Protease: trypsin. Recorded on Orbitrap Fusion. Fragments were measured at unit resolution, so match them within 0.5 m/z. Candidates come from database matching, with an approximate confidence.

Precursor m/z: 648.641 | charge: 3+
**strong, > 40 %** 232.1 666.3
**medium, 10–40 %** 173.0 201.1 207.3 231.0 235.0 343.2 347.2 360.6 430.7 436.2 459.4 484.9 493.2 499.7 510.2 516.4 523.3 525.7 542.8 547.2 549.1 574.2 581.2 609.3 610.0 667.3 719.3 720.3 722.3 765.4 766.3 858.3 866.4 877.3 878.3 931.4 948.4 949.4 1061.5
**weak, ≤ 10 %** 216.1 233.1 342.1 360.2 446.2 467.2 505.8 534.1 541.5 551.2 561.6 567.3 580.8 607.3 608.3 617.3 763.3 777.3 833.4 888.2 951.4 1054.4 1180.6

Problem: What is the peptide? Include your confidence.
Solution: DLGKHPEDGETVGVYDGR
Chance of being right: 99%

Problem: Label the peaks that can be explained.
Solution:
mz,ion
232.1,y2
347.2,y3
510.2,y4
609.3,y5
666.3,y6
765.4,y7
866.4,y8
858.3,y16++
551.2,b5
777.3,b7
949.4,b9
493.2,y4-NH3
931.4,b9-H2O
581.2,b11-H2O++
201.1,a2
523.3,a5
667.3,y6 isotope
766.3,y7 isotope